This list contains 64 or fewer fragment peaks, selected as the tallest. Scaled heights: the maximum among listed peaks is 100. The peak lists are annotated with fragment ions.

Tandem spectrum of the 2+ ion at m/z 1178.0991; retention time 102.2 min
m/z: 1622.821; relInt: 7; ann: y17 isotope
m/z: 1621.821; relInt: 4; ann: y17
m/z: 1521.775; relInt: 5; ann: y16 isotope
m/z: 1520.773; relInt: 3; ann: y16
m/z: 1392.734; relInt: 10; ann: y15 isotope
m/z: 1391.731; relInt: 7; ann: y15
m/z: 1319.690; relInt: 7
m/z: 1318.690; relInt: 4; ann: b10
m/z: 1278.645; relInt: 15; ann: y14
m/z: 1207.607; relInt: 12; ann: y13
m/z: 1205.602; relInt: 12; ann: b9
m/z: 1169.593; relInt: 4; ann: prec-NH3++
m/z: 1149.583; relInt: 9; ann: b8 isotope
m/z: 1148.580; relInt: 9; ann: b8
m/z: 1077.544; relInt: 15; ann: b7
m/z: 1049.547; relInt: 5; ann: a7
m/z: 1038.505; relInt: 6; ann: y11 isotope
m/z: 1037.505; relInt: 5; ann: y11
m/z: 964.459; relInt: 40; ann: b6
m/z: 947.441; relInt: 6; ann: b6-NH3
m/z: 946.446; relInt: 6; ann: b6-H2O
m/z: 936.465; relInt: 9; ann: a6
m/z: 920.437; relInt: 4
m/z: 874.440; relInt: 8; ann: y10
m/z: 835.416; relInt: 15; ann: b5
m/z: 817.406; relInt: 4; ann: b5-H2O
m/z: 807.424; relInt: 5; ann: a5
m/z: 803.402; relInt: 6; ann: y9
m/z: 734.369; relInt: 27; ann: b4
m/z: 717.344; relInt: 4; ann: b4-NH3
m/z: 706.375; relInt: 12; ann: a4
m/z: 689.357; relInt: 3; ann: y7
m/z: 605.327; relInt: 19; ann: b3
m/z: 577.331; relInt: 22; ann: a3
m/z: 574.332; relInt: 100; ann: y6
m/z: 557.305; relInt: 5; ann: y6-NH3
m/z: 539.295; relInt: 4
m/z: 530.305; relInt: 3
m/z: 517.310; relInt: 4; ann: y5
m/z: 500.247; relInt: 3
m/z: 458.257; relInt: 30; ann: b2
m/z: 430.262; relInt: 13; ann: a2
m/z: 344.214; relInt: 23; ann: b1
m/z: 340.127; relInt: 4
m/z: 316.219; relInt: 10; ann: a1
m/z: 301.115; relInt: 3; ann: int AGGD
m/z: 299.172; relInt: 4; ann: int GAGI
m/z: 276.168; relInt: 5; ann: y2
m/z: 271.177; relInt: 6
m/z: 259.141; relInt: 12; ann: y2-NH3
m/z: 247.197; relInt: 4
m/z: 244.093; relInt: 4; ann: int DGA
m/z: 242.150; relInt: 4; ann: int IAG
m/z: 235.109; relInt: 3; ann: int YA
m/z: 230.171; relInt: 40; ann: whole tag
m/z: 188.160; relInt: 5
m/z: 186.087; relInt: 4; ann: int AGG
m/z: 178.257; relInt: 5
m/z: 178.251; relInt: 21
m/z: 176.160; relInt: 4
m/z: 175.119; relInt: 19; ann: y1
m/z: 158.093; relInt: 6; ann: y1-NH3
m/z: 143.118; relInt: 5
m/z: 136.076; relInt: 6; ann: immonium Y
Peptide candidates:
1) (tmt)-NNFETEIAGLYAGGDGAGITR (confidence 0.99)
Calculated mass: 2354.1705 Da
Precursor error: +5.6 ppm
Explained intensity: 89%
Bonds covered: 17 of 20
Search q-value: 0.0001
From protein: FAD-dependent protein C-terminal domain-containing protein (Dhaf_1155, B8G0Z9)
Protein positions: 436-456
Precursor neutral mass: 2354.184 Da

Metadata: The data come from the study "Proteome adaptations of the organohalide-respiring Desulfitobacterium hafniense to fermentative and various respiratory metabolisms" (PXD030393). This one is from Desulfitobacterium hafniense DCB-2. Sample conditions: strain: DCB-2; material: cells; extract: OFF-Gel peptide fraction; fraction: 01. Enzymatic digestion was performed using trypsin. Note that the data were acquired on Orbitrap Fusion Lumos with HCD fragmentation.